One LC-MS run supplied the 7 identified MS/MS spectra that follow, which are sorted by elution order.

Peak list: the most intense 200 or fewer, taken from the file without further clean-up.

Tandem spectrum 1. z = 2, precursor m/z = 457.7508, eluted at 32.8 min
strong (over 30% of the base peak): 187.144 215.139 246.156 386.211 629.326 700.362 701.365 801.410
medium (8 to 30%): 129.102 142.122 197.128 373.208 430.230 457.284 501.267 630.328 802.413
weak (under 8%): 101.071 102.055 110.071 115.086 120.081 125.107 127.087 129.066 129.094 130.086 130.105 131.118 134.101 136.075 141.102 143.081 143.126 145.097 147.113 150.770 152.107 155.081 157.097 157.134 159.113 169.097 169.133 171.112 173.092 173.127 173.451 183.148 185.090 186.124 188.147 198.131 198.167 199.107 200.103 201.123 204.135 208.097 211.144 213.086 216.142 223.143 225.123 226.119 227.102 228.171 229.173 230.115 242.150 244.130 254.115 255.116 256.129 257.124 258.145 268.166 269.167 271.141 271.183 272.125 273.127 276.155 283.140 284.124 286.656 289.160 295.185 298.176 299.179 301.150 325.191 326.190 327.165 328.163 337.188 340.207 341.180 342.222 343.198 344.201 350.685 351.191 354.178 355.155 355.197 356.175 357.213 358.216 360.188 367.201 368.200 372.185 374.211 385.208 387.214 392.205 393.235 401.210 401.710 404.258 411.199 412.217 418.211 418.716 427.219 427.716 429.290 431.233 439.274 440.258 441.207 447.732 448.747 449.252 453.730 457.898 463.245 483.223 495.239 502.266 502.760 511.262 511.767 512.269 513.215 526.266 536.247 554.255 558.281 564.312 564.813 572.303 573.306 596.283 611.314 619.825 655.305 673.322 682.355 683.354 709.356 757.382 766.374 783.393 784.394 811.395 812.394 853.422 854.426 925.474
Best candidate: ITAGAAGPEK (secure, 99%)
Precursor error: +0.2 ppm; Explained intensity: 66%; Cleavages seen: 9 of 9; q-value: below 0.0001; Measured neutral mass: 913.487 Da; Order taken from the database: none
Peak labels:
147.113 → y_1
276.155 → y_2
373.208 → y_3
430.230 → y_4
501.267 → y_5
572.303 → y_6
286.656 → y_6++
629.326 → y_7
700.362 → y_8
350.685 → y_8++
801.410 → y_9
401.210 → y_9++
215.139 → b_2
343.198 → b_4
129.102 → y_1-H2O
130.086 → y_1-NH3
258.145 → y_2-H2O
355.197 → y_3-H2O
412.217 → y_4-H2O
611.314 → y_7-H2O
682.355 → y_8-H2O
783.393 → y_9-H2O
392.205 → y_9-H2O++
197.128 → b_2-H2O
268.166 → b_3-H2O
325.191 → b_4-H2O
187.144 → a_2
448.747 → prec-H2O++
101.071 → int. AG-CO
115.086 → int. AA-CO
127.087 → int. GP-CO
129.066 → int. AG
143.081 → int. AA
145.097 → int. TA-CO
155.081 → int. GP
173.092 → int. TA
199.107 → int. PE-CO
200.103 → int. AGA
226.119 → int. AGP
227.102 → int. PE
230.115 → int. TAG
257.124 → int. GAAG
271.141 → int. AGAA
284.124 → int. GPE
301.150 → int. TAGA
102.055 → immonium E
130.105 → y_1-H2O isotope
188.147 → a_2 isotope
198.131 → b_2-H2O isotope
216.142 → b_2 isotope
269.167 → b_3-H2O isotope
374.211 → y_3 isotope
401.710 → y_9++ isotope
431.233 → y_4 isotope
449.252 → prec-H2O++ isotope
502.266 → y_5 isotope
573.306 → y_6 isotope
630.328 → y_7 isotope
683.354 → y_8-H2O isotope
701.365 → y_8 isotope
784.394 → y_9-H2O isotope
802.413 → y_9 isotope

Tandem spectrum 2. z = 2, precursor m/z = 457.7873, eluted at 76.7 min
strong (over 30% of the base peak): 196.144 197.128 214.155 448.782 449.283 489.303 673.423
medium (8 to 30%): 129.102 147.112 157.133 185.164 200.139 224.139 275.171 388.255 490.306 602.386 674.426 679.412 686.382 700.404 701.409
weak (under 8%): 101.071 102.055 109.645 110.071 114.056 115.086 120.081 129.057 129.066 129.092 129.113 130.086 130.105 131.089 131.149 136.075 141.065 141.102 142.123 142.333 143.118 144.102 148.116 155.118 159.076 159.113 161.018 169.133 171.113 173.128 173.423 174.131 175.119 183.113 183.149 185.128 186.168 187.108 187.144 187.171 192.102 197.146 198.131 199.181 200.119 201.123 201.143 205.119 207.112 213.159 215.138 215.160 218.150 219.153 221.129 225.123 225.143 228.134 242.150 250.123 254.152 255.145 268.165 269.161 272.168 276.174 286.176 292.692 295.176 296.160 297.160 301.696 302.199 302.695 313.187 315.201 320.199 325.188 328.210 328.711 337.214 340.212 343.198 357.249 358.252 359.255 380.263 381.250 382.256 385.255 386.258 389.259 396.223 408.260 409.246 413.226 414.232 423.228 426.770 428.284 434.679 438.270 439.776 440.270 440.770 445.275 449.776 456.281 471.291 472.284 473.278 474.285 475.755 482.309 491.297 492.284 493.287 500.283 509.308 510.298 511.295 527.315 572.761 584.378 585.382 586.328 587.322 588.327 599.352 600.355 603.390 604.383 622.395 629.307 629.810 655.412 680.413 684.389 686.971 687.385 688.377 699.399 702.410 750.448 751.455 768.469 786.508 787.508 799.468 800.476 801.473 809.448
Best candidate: QIALTLGAK (secure, 99%)
Precursor error: +0.4 ppm; Explained intensity: 71%; Cleavages seen: 8 of 8; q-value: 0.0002; Measured neutral mass: 913.560 Da; Order taken from the database: none
Peak labels:
147.112 → y_1
218.150 → y_2
275.171 → y_3
388.255 → y_4
489.303 → y_5
602.386 → y_6
301.696 → y_6++
673.423 → y_7
337.214 → y_7++
786.508 → y_8
242.150 → b_2
313.187 → b_3
527.315 → b_5
129.102 → y_1-H2O
130.086 → y_1-NH3
200.139 → y_2-H2O
201.123 → y_2-NH3
471.291 → y_5-H2O
584.378 → y_6-H2O
292.692 → y_6-H2O++
655.412 → y_7-H2O
328.210 → y_7-H2O++
224.139 → b_2-H2O
225.123 → b_2-NH3
295.176 → b_3-H2O
296.160 → b_3-NH3
408.260 → b_4-H2O
409.246 → b_4-NH3
509.308 → b_5-H2O
622.395 → b_6-H2O
679.412 → b_7-H2O
750.448 → b_8-H2O
101.071 → a_1
214.155 → a_2
448.782 → prec-H2O++
129.066 → int. GA
143.118 → int. LG-CO
157.133 → int. IA-CO
171.113 → int. LG
185.128 → int. IA
187.144 → int. LT-CO
197.128 → int. LT-H2O
215.138 → int. LT
268.165 → int. ALT-H2O
286.176 → int. ALT
343.198 → int. TLGA
130.105 → y_1-H2O isotope
131.089 → y_1-NH3 isotope
148.116 → y_1 isotope
198.131 → int. LT-H2O isotope
201.143 → y_2-H2O isotope
215.160 → a_2 isotope
219.153 → y_2 isotope
225.143 → b_2-H2O isotope
276.174 → y_3 isotope
302.199 → y_6++ isotope
328.711 → y_7-H2O++ isotope
389.259 → y_4 isotope
449.283 → prec-H2O++ isotope
490.306 → y_5 isotope
585.382 → y_6-H2O isotope
603.390 → y_6 isotope
674.426 → y_7 isotope
680.413 → b_7-H2O isotope
751.455 → b_8-H2O isotope
787.508 → y_8 isotope

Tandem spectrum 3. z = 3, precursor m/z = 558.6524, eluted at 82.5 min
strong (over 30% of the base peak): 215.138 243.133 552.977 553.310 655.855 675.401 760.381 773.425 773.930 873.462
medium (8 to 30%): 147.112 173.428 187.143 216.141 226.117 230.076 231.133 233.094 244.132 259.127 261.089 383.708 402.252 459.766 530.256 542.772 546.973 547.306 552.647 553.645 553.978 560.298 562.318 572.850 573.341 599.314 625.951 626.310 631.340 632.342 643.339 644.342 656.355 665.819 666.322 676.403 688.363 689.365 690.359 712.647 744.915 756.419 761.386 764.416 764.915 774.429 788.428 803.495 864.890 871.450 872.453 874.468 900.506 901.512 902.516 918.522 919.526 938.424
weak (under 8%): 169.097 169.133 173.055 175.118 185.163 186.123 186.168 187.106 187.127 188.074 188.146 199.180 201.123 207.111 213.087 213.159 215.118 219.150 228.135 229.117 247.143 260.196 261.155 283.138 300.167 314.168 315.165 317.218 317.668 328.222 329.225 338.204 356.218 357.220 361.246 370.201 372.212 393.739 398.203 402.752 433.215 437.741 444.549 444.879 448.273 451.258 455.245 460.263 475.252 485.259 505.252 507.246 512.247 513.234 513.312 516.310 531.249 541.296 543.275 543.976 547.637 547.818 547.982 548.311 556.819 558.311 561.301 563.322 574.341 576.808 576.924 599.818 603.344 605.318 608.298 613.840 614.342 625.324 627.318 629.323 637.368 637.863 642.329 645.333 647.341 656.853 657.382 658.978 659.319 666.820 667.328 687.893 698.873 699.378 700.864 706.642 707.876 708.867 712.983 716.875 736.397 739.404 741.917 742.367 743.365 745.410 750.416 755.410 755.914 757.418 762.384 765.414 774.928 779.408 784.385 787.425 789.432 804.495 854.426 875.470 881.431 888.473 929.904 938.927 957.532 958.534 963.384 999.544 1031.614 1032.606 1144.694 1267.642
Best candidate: KGNTELLDKINSTLK (secure, 99%)
Precursor error: -0.3 ppm; Explained intensity: 52%; Cleavages seen: 14 of 14; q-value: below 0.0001; Measured neutral mass: 1672.935 Da; Order taken from the database: none
Peak labels:
147.112 → y_1
260.196 → y_2
361.246 → y_3
448.273 → y_4
562.318 → y_5
675.401 → y_6
338.204 → y_6++
803.495 → y_7
402.252 → y_7++
918.522 → y_8
459.766 → y_8++
1031.614 → y_9
516.310 → y_9++
1144.694 → y_10
572.850 → y_10++
637.368 → y_11++
687.893 → y_12++
744.915 → y_13++
773.425 → y_14++
186.123 → b_2
300.167 → b_3
530.256 → b_5
643.339 → b_6
756.419 → b_7
871.450 → b_8
999.544 → b_9
556.819 → b_10++
613.840 → b_11++
707.876 → b_13++
764.416 → b_14++
393.739 → y_7-NH3++
900.506 → y_8-H2O
736.397 → y_13-NH3++
169.097 → b_2-NH3
283.138 → b_3-NH3
512.247 → b_5-H2O
625.324 → b_6-H2O
626.310 → b_6-NH3
370.201 → b_7-NH3++
854.426 → b_8-NH3
547.818 → b_10-H2O++
698.873 → b_13-H2O++
755.410 → b_14-H2O++
755.914 → b_14-NH3++
552.647 → prec-H2O+++
552.977 → prec-NH3+++
187.143 → int. TL-CO
201.123 → int. LD-CO
215.138 → int. TL
228.135 → int. IN
229.117 → int. LD
243.133 → int. EL
315.165 → int. INS
356.218 → int. ELL
188.146 → int. TL-CO isotope
216.141 → int. TL isotope
402.752 → y_7++ isotope
553.310 → prec-NH3+++ isotope
553.645 → prec-NH3+++ 2nd isotope
553.978 → prec-NH3+++ 3rd isotope
563.322 → y_5 isotope
614.342 → b_11++ isotope
627.318 → b_6-NH3 isotope
644.342 → b_6 isotope
676.403 → y_6 isotope
699.378 → b_13-H2O++ isotope
745.410 → y_13++ isotope
757.418 → b_7 isotope
764.915 → b_14++ isotope
765.414 → b_14++ 2nd isotope
773.930 → y_14++ isotope
774.429 → y_14++ 2nd isotope
774.928 → y_14++ 3rd isotope
804.495 → y_7 isotope
872.453 → b_8 isotope
919.526 → y_8 isotope

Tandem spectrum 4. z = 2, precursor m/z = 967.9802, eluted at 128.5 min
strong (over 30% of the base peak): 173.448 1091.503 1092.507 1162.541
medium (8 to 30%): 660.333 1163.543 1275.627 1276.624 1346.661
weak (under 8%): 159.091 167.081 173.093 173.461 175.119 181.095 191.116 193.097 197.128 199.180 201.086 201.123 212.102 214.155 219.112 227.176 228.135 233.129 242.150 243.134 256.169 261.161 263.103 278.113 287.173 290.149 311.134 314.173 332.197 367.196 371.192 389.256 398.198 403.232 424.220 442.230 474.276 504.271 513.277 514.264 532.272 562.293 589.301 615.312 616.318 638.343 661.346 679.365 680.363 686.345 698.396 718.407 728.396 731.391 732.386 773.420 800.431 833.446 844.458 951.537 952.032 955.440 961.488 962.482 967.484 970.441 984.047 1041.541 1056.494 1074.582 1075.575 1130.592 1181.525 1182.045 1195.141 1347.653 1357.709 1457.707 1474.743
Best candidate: AFLEQALAPC[+58.0055]DTLDITR (probable, 90%)
Measured neutral mass: 1933.946 Da
Peak labels:
175.119 → y_1
389.256 → y_3
504.271 → y_4
718.407 → y_6
833.446 → y_7
1091.503 → y_9
1162.541 → y_10
1275.627 → y_11
1346.661 → y_12
1474.743 → y_13
219.112 → b_2
332.197 → b_3
589.301 → b_5
660.333 → b_6
773.420 → b_7
844.458 → b_8
1457.707 → y_13-NH3
191.116 → a_2
243.134 → int. LE
261.161 → int. FL
371.192 → int. LEQ
442.230 → int. LEQA
1092.507 → y_9 isotope
1163.543 → y_10 isotope
1276.624 → y_11 isotope
1347.653 → y_12 isotope

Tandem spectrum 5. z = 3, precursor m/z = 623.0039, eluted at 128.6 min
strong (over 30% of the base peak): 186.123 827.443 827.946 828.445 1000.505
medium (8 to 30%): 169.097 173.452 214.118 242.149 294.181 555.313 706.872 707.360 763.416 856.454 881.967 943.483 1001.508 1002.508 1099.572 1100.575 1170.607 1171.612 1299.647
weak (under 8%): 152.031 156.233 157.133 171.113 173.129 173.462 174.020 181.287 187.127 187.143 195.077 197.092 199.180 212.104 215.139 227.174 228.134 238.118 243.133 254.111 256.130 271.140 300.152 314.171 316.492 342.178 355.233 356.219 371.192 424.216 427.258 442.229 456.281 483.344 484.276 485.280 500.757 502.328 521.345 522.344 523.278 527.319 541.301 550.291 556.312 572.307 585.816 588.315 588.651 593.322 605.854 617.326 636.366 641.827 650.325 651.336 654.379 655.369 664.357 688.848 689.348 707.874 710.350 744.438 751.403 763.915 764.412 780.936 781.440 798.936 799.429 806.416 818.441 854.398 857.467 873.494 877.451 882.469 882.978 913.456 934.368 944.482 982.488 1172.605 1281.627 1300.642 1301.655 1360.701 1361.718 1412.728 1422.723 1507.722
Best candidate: NVGAILEAVGSGYDKVFK (secure, 99%)
Precursor error: +0.6 ppm; Explained intensity: 74%; Cleavages seen: 14 of 17; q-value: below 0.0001; Measured neutral mass: 1865.990 Da; Order taken from the database: N1-V2, K15-V16, F17-K18
Peak labels:
294.181 → y_2
521.345 → y_4
636.366 → y_5
799.429 → y_6
856.454 → y_7
943.483 → y_8
1000.505 → y_9
500.757 → y_9++
1099.572 → y_10
550.291 → y_10++
1170.607 → y_11
585.816 → y_11++
1299.647 → y_12
650.325 → y_12++
1412.728 → y_13
706.872 → y_13++
763.416 → y_14++
798.936 → y_15++
827.443 → y_16++
214.118 → b_2
271.140 → b_3
342.178 → b_4
982.488 → y_9-H2O
1281.627 → y_12-H2O
641.827 → y_12-NH3++
818.441 → y_16-H2O++
197.092 → b_2-NH3
254.111 → b_3-NH3
751.403 → b_8-NH3
186.123 → a_2
617.326 → prec-NH3+++
171.113 → int. AV
199.180 → int. IL-CO
215.139 → int. LE-CO
227.174 → int. IL
228.134 → int. VGA
242.149 → int. GAI
243.133 → int. LE
300.152 → int. EAV
314.171 → int. LEA
355.233 → int. GAIL
356.219 → int. ILE
187.127 → a_2 isotope
522.344 → y_4 isotope
763.915 → y_14++ isotope
764.412 → y_14++ 2nd isotope
827.946 → y_16++ isotope
828.445 → y_16++ 2nd isotope
944.482 → y_8 isotope
1001.508 → y_9 isotope
1002.508 → y_9 2nd isotope
1100.575 → y_10 isotope
1171.612 → y_11 isotope
1172.605 → y_11 2nd isotope
1300.642 → y_12 isotope
1301.655 → y_12 2nd isotope

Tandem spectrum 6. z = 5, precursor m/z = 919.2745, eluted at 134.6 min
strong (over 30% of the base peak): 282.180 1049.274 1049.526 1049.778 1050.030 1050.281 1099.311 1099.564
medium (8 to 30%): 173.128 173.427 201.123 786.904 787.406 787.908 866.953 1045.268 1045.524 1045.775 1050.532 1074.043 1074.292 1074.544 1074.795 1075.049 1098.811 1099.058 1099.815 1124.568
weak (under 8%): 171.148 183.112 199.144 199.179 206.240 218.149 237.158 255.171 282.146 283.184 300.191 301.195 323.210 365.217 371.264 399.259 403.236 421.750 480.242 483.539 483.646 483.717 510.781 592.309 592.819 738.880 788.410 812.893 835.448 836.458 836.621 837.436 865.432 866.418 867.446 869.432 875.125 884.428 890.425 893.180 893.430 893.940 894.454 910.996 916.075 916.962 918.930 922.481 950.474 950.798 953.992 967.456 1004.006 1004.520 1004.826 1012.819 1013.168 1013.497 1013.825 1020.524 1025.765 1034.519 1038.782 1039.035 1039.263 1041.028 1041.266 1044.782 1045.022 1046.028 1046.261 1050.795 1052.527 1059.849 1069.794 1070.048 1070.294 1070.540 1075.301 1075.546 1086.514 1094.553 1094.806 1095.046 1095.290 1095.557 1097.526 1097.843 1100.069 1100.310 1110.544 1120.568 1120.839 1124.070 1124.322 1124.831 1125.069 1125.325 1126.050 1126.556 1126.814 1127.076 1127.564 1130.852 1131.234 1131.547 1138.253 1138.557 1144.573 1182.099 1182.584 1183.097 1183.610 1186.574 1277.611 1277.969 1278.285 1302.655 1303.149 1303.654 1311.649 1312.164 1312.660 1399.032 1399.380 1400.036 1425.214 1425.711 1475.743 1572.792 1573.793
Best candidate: VTVVPIRPNVQTNYYNENKLNEYGLTPPKNWDELLDFAK (probable, 90%)
Precursor error: -0.6 ppm; Explained intensity: 14%; Cleavages seen: 14 of 38; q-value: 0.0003; Measured neutral mass: 4591.336 Da; Order taken from the database: V1-T2, P5-K19, L20-E22, G24-L25, P28-W31, E33-L35, A38-K39
Peak labels:
218.149 → y_2
365.217 → y_3
183.112 → y_3++
480.242 → y_4
835.448 → y_7
950.474 → y_8
1475.743 → y_12
1572.792 → y_13
786.904 → y_13++
837.436 → y_14++
922.481 → y_16++
1004.006 → y_17++
1182.099 → y_20++
201.123 → b_2
300.191 → b_3
399.259 → b_4
282.180 → b_3-H2O
173.128 → a_2
371.264 → a_4
283.184 → b_3-H2O isotope
301.195 → b_3 isotope
787.406 → y_13++ isotope
787.908 → y_13++ 2nd isotope
788.410 → y_13++ 3rd isotope
836.458 → y_7 isotope
1573.793 → y_13 isotope

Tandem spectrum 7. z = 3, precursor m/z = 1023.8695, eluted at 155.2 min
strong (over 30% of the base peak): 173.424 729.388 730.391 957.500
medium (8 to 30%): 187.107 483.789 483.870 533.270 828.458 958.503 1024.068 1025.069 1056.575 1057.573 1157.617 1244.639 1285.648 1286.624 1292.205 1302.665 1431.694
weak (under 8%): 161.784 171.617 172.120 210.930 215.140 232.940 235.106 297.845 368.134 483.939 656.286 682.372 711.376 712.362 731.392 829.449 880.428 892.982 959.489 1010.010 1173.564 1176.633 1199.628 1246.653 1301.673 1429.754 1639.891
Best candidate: DVSGESVQQELLKLLEGSTVEVPVGSNQK (probable, 90%)
Precursor error: -0.3 ppm; Explained intensity: 58%; Cleavages seen: 10 of 28; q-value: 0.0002; Measured neutral mass: 3068.587 Da; Order taken from the database: D1-L12, K13-L15, P23-V24, G25-K29
Peak labels:
533.270 → y_5
729.388 → y_7
828.458 → y_8
957.500 → y_9
1056.575 → y_10
1157.617 → y_11
1244.639 → y_12
1301.673 → y_13
892.982 → y_17++
1639.891 → b_15
711.376 → y_7-H2O
712.362 → y_7-NH3
656.286 → b_7-H2O
187.107 → a_2
730.391 → y_7 isotope
731.392 → y_7 2nd isotope
958.503 → y_9 isotope
1057.573 → y_10 isotope

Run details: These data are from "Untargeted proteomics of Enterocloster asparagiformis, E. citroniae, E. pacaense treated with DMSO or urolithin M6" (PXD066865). Study of urolithin metabolism by gut Enterocloster species. Cultures of E. asparagiformis, E. citroniae and E. pacaense were treated with urolithin M6 or DMSO vehicle, and untargeted proteomics was used to find proteins induced by the urolithin, leading to a 10-hydroxy urolithin dehydroxylase operon (uxd). Sample details: material: cell lysate; treatment: vehicle (DMSO); time: 4 h. The digestion used trypsin. Data acquired on Orbitrap Fusion.